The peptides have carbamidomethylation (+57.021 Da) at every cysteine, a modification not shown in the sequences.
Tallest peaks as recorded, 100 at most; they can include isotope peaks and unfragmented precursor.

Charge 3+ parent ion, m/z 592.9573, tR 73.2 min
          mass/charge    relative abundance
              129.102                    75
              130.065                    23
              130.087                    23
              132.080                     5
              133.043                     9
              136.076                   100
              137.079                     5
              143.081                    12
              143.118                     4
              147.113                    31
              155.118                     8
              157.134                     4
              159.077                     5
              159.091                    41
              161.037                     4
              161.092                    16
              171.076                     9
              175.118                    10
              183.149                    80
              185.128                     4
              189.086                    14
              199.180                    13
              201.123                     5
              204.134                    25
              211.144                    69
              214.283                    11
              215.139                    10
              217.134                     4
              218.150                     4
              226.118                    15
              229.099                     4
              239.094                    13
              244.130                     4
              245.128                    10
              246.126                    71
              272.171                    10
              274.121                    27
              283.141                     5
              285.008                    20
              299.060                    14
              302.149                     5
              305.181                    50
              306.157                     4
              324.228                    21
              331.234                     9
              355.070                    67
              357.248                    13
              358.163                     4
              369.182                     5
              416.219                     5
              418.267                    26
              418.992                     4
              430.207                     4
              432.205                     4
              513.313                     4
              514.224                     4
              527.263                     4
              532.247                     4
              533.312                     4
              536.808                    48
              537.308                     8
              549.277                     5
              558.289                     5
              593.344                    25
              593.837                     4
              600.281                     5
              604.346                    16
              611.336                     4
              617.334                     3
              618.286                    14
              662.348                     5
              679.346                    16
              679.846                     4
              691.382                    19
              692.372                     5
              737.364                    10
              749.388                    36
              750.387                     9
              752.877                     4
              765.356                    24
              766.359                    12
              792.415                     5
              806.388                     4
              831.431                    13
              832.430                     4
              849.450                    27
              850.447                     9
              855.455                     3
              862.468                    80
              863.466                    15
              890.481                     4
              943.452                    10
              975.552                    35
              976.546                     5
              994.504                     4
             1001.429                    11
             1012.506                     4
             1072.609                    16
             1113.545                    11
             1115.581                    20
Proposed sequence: STDKWFYGTSWLTGK
Estimated probability: 0.99
Modifications: none; Error: -1.0 ppm; Matched intensity: 37%; Bonds covered: 12 of 14; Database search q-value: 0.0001; From protein: UBA domain-containing protein (DPMN_011026, A0A9D4MZT0); Residues: 272-286; Organism: Dreissena polymorpha; Measured neutral mass: 1775.850 Da
What each peak is:
136.076: Y immonium
129.102: y(1)-H2O+
305.181: y(3)+
159.091: W immonium
147.113: y(1)+
849.450: y(8)+
418.267: y(4)+
204.134: y(2)+
765.356: b(6)+
130.087: y(1)-NH3+
691.382: y(6)+
161.092: a(2)+
604.346: y(5)+
618.286: b(5)+
189.086: b(2)+
831.431: y(8)-H2O+
766.359: b(6)+ isotope
737.364: a(6)+
171.076: b(2)-H2O+
850.447: y(8)+ isotope
416.219: y(8)-H2O++
137.079: Y immonium isotope
792.415: y(7)+
201.123: y(4)-NH3++
600.281: b(5)-H2O+
994.504: y(9)-H2O+
1012.506: y(9)+
432.205: b(4)+
430.207: internal DKW
832.430: y(8)-H2O+ isotope
Another precursor seems to contribute: IPILSEAMLAK [z=2] - b(2)+ 211.144, y(2)+ 218.150, b(3)+ 324.228, y(3)+ 331.234, y(5)+ 533.312, y(6)+ 662.348, y(7)+ 749.388, y(8)+ 862.468, y(9)+ 975.552, y(10)+ 1072.609

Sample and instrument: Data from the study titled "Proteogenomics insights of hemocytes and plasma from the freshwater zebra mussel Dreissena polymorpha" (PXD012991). The origin of the sample is Dreissena polymorpha. The digest was prepared with trypsin. Instrument of acquisition: Q Exactive.